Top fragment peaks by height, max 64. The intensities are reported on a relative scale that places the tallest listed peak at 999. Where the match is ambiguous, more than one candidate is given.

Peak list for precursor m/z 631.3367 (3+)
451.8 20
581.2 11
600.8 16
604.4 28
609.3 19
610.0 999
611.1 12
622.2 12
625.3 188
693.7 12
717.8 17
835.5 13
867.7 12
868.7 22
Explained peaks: y(6)^2 at 451.8, parent-H2O^3 at 625.3
Best candidate: [TMT6plex]-M[Oxidation]ENGPSESK[TMT6plex]PVSR (confidence 90%)
Backbone bonds with an ion: 1 of 12
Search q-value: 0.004
Source protein: DmX-like protein 2 (Dmxl2, Q8BPN8)
Location: 1930-1942
Residues whose order the peaks leave open: M1-E7, S8-R13

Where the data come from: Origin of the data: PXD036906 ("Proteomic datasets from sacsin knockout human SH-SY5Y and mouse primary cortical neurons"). Derived from Mus musculus. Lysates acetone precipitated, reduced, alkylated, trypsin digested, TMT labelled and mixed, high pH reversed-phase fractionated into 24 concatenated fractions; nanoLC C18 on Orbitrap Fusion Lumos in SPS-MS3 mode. Protease for the digest: trypsin. Fragmentation: CID. MS2 resolution: low (0.5 m/z tolerance).